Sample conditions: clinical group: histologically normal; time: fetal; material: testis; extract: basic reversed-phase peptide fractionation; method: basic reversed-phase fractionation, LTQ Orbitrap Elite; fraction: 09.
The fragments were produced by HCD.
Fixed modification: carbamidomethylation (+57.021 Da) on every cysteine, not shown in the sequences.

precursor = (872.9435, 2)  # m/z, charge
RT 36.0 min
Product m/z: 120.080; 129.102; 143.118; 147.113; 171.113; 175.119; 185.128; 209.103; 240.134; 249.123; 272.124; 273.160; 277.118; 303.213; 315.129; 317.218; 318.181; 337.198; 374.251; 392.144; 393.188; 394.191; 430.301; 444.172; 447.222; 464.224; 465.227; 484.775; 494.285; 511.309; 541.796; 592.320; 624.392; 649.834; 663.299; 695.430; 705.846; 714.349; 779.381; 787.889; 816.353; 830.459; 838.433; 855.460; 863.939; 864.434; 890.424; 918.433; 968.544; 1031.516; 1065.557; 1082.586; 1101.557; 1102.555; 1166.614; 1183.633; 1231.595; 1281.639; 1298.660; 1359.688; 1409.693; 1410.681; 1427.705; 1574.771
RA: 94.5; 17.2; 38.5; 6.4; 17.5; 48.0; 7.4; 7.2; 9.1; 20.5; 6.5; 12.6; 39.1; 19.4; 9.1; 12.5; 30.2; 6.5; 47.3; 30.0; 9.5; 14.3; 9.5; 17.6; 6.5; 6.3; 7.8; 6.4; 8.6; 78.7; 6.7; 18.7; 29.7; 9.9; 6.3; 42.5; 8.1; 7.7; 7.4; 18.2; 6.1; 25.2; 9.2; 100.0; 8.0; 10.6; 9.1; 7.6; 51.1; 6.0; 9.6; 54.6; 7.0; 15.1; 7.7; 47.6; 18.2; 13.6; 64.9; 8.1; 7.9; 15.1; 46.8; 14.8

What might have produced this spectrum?
GLFEDTNLCAIHAKR
Match confidence: 99%
Other contenders: none

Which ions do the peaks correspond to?
855.460 -> y7, 120.080 -> F immonium, 511.309 -> y4, 1298.660 -> y11, 1082.586 -> y9, 968.544 -> y8, 175.119 -> y1, 1183.633 -> y10, 374.251 -> y3, 1427.705 -> y12, 695.430 -> y6, 277.118 -> FE internal, 143.118 -> a2, 318.181 -> b3, 392.144 -> FED internal, 624.392 -> y5, 249.123 -> FE-CO internal, 303.213 -> y2, 592.320 -> y10 2+, 787.889 -> y13 2+, 171.113 -> b2, 1410.681 -> y12-NH3, 1574.771 -> y13, 1281.639 -> y11-NH3, 864.434 -> parent-NH3 2+, 649.834 -> y11 2+, 1065.557 -> y9-NH3, 838.433 -> y7-NH3, 890.424 -> b8, 494.285 -> y4-NH3, 705.846 -> y12-NH3 2+, 863.939 -> parent-H2O 2+, 1409.693 -> y12-H2O, 1166.614 -> y10-NH3, 714.349 -> y12 2+, 185.128 -> AI internal, 779.381 -> y13-NH3 2+, 209.103 -> HA internal, 541.796 -> y9 2+, 337.198 -> HAK internal, 447.222 -> b4, 484.775 -> y8 2+, 663.299 -> b6

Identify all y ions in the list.
y1, y2, y3, y4, y5, y6, y7, y8, y9, y10, y11, y12 and y13.

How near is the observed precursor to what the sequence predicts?
Against the calculated m/z of 872.9436, the error is -0.1 ppm.